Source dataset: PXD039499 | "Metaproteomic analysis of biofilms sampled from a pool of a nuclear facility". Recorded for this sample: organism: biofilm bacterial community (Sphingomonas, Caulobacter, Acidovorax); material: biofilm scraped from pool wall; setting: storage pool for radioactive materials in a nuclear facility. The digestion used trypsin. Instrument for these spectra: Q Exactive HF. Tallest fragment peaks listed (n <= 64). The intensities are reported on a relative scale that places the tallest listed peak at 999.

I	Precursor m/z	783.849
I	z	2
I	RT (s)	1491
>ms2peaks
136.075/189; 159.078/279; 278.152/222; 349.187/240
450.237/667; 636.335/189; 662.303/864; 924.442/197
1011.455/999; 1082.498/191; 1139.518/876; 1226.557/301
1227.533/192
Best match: DAGPSGASC(+57.02)QSVTAMK
Confidence: 99%
Theoretical neutral mass: 1565.6814 Da
Matched intensity: 93%
Assignments: 278.152 y2; 349.187 y3; 450.237 y4; 636.335 y6; 924.442 y8; 1011.455 y9; 1082.498 y10; 1139.518 y11; 1226.557 y12; 662.303 y13++; 159.078 a2